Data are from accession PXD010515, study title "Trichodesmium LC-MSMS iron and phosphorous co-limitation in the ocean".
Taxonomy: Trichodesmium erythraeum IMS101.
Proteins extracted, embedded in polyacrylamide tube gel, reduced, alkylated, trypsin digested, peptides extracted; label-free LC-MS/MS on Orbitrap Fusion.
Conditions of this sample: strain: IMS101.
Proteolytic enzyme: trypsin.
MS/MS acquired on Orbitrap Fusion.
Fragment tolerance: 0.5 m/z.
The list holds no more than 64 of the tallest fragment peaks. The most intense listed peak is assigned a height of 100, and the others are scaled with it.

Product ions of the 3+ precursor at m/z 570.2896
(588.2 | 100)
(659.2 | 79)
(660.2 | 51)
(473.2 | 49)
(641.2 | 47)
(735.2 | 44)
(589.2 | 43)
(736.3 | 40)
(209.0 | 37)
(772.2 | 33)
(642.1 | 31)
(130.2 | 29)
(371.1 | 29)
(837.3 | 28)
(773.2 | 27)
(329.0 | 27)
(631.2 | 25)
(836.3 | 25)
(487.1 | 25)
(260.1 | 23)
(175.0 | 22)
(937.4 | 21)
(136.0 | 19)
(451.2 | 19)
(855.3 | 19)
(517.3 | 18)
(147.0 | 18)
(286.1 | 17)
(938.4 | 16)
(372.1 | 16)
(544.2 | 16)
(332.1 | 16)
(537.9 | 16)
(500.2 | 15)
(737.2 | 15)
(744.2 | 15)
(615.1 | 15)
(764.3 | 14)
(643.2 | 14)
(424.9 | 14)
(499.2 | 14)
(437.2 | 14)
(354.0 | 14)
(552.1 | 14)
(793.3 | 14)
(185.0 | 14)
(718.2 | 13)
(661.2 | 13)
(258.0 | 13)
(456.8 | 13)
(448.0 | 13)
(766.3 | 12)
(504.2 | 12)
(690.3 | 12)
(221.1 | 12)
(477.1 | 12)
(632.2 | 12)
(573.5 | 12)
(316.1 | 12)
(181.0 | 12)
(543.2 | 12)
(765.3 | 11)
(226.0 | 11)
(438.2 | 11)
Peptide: HAYDTALTTFAQEIK (prob. 99%)
Mods: none
Chemical formula: C77H117N19O25
Bond coverage: 9 of 14
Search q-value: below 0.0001
Source protein: Glycosyl transferase, group 1 (Tery_1360, Q116A2)
Protein positions: 1675-1689
Taxon: Trichodesmium erythraeum
Identified fragments:
136.0: Y immonium
147.0: y1
181.0: a2
209.0: b2
260.1: y2
354.0: b3-H2O
371.1: y3-H2O
437.2: b8^2
487.1: b4
499.2: y4-H2O
500.2: y4-NH3
517.3: y4
588.2: b5 or y5
631.2: a6
641.2: b6-H2O
659.2: b6
718.2: y6-NH3
735.2: y6
772.2: b7
836.3: y7
855.3: b8-H2O
937.4: y8